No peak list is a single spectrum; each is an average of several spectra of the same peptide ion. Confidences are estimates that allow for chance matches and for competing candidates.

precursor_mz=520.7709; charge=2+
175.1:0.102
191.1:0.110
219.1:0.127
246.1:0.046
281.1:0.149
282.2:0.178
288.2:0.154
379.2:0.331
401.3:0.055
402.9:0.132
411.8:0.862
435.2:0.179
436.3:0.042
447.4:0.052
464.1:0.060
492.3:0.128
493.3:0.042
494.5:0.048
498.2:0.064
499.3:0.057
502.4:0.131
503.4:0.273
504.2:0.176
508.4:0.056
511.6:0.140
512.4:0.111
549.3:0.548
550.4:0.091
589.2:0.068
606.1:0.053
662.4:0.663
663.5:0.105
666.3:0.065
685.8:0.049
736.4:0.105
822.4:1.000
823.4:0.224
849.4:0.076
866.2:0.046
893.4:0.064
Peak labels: 175.1 y1 | 288.2 y2 | 435.2 y3 | 549.3 y4 | 662.4 y5 | 822.4 y6 | 411.8 y6++ | 893.4 y7 | 447.4 y7++ | 219.1 b2 | 379.2 b3 | 492.3 b4 | 589.2 b5-NH3 | 736.4 b6-NH3 | 849.4 b7-NH3 | 191.1 a2 | 511.6 p-H2O++ | 436.3 y3 M+1 | 493.3 b4 M+1 | 550.4 y4 M+1 | 663.5 y5 M+1 | 823.4 y6 M+1
Best hit: FAC[Carbamidomethyl]LNFLR
Probability: 99%
Modifications: carbamidomethylation on C3
Theoretical neutral mass: 1039.5273 Da
Intensity explained: 75%
Bonds covered: 7 of 7

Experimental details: Source organism: Schizosaccharomyces pombe. For these spectra the fragmentation method was CID. Fragment tolerance: 0.5 m/z.